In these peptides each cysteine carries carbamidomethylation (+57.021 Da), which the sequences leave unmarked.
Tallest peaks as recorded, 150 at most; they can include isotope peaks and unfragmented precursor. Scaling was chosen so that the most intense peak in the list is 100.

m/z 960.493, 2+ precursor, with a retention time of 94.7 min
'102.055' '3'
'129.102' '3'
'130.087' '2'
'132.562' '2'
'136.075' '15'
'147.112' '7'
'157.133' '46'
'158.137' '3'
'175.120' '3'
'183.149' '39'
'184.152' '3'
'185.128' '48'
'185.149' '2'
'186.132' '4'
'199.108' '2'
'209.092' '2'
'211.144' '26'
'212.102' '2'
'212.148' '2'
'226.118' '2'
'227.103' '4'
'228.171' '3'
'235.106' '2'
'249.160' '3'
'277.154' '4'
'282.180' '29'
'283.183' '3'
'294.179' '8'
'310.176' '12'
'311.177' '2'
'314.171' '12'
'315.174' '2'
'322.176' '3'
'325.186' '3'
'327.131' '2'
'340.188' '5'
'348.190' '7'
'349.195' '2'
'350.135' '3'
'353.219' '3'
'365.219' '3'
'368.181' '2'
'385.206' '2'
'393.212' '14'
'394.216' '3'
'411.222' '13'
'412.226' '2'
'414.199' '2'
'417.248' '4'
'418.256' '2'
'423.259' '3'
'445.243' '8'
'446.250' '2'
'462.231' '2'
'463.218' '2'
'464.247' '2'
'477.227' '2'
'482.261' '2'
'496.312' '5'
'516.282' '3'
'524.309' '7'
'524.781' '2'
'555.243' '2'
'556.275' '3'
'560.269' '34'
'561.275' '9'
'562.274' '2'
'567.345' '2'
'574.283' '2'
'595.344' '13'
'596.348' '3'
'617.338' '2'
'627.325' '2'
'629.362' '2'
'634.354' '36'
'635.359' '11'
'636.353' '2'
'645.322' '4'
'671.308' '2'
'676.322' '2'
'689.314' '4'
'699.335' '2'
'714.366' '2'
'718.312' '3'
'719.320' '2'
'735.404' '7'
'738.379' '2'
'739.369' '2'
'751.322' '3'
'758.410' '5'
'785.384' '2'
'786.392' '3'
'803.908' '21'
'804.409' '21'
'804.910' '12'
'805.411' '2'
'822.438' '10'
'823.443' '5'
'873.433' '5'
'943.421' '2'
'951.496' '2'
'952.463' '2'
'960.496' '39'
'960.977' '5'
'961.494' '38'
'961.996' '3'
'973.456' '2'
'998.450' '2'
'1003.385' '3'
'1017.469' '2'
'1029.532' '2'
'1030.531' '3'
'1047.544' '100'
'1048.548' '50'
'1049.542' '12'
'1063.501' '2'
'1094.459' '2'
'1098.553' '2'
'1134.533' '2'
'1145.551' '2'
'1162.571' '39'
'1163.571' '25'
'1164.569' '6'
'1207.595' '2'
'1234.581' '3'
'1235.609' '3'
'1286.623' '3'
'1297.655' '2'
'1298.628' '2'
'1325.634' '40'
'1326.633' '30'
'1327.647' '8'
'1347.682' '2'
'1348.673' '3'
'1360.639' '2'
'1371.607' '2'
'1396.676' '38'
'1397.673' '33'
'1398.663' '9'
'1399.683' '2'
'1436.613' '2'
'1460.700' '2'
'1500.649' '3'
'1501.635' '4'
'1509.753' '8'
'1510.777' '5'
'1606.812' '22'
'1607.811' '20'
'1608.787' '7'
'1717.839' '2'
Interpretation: AIEPIAYDPQSTPNLYK, 0.99
Modifications: none
Monoisotopic mass: 1918.9676 Da
Explained intensity: 80%
Bonds covered: 13 of 16
Measured neutral mass: 1918.971 Da
Assigned peaks: 1047.54 [y9], 1048.55 [y9 isotope], 185.13 [b2], 157.13 [a2], 1325.63 [y11], 1162.57 [y10], 183.15 [internal PI-28], 1396.68 [y12], 634.35 [y5], 560.27 [internal PIAYD], 1397.67 [y12 isotope], 1326.63 [y11 isotope], 282.18 [internal PIA], 211.14 [internal PI], 1163.57 [y10 isotope], 1606.81 [y14], 803.91 [y14^2], 804.41 [y14^2 isotope], 1607.81 [y14 isotope], 136.08 [imm Y], 393.21 [b4-18], 411.22 [b4], 595.34 [b6], 310.18 [y2], 314.17 [b3], 1049.54 [y9 2nd isotope], 804.91 [y14^2 2nd isotope], 635.36 [y5 isotope], 822.44 [y7], 561.28 [internal PIAYD isotope], 1327.65 [y11 2nd isotope], 1509.75 [y13], 445.24 [internal PIAY], 147.11 [y1], 735.40 [y6], 524.31 [b5], 348.19 [internal IAY], 1164.57 [y10 2nd isotope], 758.41 [b7], 823.44 [y7 isotope], 496.31 [a5], 873.43 [b8], 340.19 [internal IEP], 227.10 [internal EP], 186.13 [b2 isotope], 277.15 [internal LY], 102.06 [imm E], 283.18 [internal PIA isotope], 158.14 [a2 isotope], 596.35 [b6 isotope], 350.14 [internal AYD], 325.19 [internal PNL], 322.18 [internal IEP-18], 129.10 [y1-18], 249.16 [internal LY-28], 184.15 [internal PI-28 isotope], 394.22 [b4-18 isotope], 423.26 [y3], 1286.62 [b12], 209.09 [internal EP-18], 414.20 [internal PQST], 311.18 [y2 isotope], 349.20 [internal IAY isotope], 130.09 [y1-17], 1029.53 [y9-18], 1098.55 [b10], 212.10 [internal PN], 567.35 [a6], 446.25 [internal PIAY isotope], 463.22 [internal IAYD], 226.12 [internal PQ], 1145.55 [y10-17], 1717.84 [y15-18], 315.17 [b3 isotope], 212.15 [internal PI isotope], 412.23 [b4 isotope], 805.41 [y14^2 3rd isotope], 199.11 [internal TP], 562.27 [internal PIAYD 2nd isotope], 235.11 [internal AY]

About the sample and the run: The protein sample was treated with trypsin for digestion. Precursors were fragmented using HCD; instrument: Orbitrap Exploris 480.